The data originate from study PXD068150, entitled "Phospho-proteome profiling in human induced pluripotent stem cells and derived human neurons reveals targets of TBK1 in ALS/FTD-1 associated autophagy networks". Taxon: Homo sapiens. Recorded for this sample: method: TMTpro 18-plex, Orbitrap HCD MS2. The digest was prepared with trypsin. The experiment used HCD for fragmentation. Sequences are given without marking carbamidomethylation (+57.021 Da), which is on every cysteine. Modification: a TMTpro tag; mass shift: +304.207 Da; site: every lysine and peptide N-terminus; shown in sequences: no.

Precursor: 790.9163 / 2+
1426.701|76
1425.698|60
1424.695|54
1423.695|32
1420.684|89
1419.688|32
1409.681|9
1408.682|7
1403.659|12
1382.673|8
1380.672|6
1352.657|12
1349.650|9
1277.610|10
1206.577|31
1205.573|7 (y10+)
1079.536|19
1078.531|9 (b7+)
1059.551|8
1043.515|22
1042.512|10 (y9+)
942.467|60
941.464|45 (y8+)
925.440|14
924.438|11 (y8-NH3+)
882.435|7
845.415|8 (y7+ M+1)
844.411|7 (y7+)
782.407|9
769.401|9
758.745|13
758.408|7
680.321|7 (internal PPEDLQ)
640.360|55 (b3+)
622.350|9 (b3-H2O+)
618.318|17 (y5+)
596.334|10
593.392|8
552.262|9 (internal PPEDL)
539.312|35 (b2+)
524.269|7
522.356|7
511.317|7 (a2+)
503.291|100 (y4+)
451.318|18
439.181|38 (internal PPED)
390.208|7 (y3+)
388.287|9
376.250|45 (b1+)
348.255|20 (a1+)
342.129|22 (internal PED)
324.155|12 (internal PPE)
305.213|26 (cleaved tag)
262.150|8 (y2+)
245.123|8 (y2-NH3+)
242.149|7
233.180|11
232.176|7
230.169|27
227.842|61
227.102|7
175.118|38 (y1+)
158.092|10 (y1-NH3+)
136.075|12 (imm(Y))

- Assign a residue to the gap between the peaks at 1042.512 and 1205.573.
  Difference 163.061, in line with tyrosine (Y) (residue mass 163.063).

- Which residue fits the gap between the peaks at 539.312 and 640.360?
  The gap amounts to 101.048; the matching residue is threonine (T) at residue mass 101.048.

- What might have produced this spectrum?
  AYTPPEDLQSR 99%

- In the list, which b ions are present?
  b1, b2, b3 and b7.

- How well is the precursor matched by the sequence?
  Calculated m/z: 790.9156; error: +0.9 ppm.